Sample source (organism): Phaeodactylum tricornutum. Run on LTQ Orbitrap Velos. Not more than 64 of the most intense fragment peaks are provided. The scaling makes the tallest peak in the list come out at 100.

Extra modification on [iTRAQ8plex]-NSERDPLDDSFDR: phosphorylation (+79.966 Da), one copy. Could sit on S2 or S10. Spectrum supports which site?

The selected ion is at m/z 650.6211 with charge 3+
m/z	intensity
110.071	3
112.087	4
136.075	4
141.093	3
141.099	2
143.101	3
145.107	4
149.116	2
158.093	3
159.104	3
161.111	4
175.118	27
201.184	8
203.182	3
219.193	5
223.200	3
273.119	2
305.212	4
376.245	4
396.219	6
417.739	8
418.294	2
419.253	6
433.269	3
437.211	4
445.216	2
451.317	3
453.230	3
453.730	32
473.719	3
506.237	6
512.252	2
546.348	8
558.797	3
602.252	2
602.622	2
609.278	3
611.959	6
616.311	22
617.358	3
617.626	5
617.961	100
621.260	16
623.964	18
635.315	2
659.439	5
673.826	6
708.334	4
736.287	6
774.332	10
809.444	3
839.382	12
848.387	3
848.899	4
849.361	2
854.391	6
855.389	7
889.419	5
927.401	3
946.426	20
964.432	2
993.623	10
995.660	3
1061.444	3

With the modification on S10 there is a fit to b4^2 at 396.219, b5^2 at 453.730 and b8^2 at 616.311; with it on S2 there is not. It is on S10, making the peptide [iTRAQ8plex]-NSERDPLDDS[Phospho]FDR.

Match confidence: very high
Peak labels:
112.087,immonium R-NH3
158.093,y1-NH3
175.118,y1
273.119,y2-NH3
305.212,whole tag
396.219,b4^2
419.253,b1
437.211,y3
445.216,b5-NH3^2
453.730,b5^2
473.719,y8-H3PO4^2
506.237,y4-H3PO4
558.797,b7^2
609.278,y10-H3PO4^2
616.311,b8^2
617.961,p-H3PO4^3
621.260,y5-H3PO4
673.826,b9^2
708.334,b10-H3PO4^2
736.287,y6-H3PO4
839.382,b12-H3PO4^2
849.361,y7-H3PO4
889.419,b5-NH3
946.426,y8-H3PO4
1061.444,y9-H3PO4